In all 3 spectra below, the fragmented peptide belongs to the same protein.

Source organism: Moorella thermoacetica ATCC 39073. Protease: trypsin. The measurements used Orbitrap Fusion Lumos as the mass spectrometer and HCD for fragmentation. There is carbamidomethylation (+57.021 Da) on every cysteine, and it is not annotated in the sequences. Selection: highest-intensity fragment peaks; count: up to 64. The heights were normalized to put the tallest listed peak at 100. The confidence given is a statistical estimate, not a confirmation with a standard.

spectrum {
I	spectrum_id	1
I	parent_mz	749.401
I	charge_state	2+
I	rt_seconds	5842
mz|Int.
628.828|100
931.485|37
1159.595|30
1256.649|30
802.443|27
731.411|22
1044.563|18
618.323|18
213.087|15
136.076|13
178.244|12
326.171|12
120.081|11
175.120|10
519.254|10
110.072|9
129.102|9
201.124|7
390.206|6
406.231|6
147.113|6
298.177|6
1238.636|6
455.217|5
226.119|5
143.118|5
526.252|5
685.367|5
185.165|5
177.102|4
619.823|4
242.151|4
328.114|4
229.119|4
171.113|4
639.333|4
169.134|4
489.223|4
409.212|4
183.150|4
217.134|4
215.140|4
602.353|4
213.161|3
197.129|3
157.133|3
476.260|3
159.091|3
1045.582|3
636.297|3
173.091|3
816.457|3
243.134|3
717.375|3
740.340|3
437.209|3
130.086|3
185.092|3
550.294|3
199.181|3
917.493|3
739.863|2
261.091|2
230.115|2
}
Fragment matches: 628.828 y11++; 931.485 y8; 1159.595 y10; 1256.649 y11; 802.443 y7; 731.411 y6; 1044.563 y9; 618.323 y5; 213.087 PD internal; 326.171 LPD internal; 175.120 y1; 519.254 y4; 201.124 DL-CO internal; 390.206 y3; 1238.636 y11-H2O; 455.217 PDLE internal; 526.252 PDLEA internal; 685.367 y12++; 185.165 LV-CO internal; 619.823 y11-H2O++; 242.151 b3; 229.119 DL internal; 639.333 PDLEAL internal; 215.140 LE-CO internal; 213.161 LV internal; 243.134 LE internal; 185.092 PD-CO internal
Match: GALPDLEALVEQSR (99%)

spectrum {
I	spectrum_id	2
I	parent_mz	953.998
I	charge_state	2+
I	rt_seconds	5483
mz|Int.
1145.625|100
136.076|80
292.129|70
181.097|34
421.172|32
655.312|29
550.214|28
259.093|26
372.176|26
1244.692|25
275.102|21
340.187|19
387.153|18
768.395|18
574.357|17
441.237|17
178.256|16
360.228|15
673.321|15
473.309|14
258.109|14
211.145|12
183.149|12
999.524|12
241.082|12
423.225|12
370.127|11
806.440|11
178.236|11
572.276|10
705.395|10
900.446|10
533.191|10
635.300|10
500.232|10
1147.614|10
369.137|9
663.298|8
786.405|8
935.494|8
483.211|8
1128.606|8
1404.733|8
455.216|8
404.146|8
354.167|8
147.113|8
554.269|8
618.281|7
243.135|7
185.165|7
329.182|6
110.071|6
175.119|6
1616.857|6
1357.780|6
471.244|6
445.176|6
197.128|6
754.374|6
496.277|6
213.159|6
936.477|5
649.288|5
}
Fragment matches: 1145.625 y10; 136.076 immonium Y; 292.129 b2; 421.172 b3; 550.214 b4; 259.093 EE internal; 372.176 EEI internal; 1244.692 y11; 275.102 b2-NH3; 340.187 PLE internal; 387.153 QEE internal; 574.357 y5; 441.237 PLET internal; 360.228 y3; 673.321 PLETMT internal; 473.309 y4; 258.109 QE internal; 211.145 PL internal; 183.149 PL-CO internal; 241.082 EE-H2O internal; 806.440 y7; 572.276 PLETM internal; 705.395 y6; 533.191 b4-NH3; 635.300 a5; 500.232 QEEI internal; 663.298 b5; 935.494 y8; 1128.606 y10-NH3; 404.146 b3-NH3; 354.167 EEI-H2O internal; 147.113 y1; 243.135 EI internal; 185.165 IV-CO internal; 329.182 TIN internal; 1357.780 y12; 471.244 EEIV internal; 197.128 VP internal; 213.159 IV internal
Match: YQEEIVPLETMTINVK (99%)

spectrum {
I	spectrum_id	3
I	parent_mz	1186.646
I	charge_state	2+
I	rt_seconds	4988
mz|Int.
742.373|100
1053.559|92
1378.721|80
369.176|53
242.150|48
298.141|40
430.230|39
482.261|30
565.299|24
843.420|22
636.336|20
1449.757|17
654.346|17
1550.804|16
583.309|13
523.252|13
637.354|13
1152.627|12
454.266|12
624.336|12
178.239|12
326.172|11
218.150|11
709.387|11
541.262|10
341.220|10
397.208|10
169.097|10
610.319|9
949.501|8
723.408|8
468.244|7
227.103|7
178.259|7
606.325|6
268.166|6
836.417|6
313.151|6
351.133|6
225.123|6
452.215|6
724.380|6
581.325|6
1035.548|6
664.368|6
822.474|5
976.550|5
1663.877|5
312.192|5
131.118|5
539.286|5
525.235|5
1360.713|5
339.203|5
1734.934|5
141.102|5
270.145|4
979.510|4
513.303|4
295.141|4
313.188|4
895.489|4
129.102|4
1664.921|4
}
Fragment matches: 742.373 y7; 1053.559 y10; 1378.721 y13; 369.176 PAEA internal; 242.150 b2; 298.141 PAE internal; 430.230 y4; 482.261 PAEAL internal; 843.420 y8; 1449.757 y14; 1550.804 y15; 583.309 PAEALT internal; 637.354 PEVPLT internal; 1152.627 y11; 624.336 PLTPSQ internal; 326.172 PEV internal; 218.150 y2; 709.387 b7; 541.262 y5-NH3; 341.220 b3; 397.208 VPAE internal; 169.097 PA internal; 227.103 PE internal; 268.166 VPA internal; 313.151 PSQ internal; 225.123 b2-NH3; 1035.548 y10-H2O; 822.474 b8; 976.550 b10-H2O; 1663.877 y16; 312.192 PLT internal; 1360.713 y13-H2O; 1734.934 y17; 141.102 PA-CO internal; 270.145 TAP internal; 295.141 PSQ-H2O internal; 129.102 y1-H2O
Match: IQVPAEALTAPEVPLTPSQPDAK (99%)

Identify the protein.
SLH domain-containing protein (Moth_2088, Q2RGQ8).

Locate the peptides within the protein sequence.
GALPDLEALVEQSR (300-313), YQEEIVPLETMTINVK (412-427), IQVPAEALTAPEVPLTPSQPDAK (439-461).

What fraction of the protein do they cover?
Residues covered: 53; residues in the protein: 468; coverage: 11%.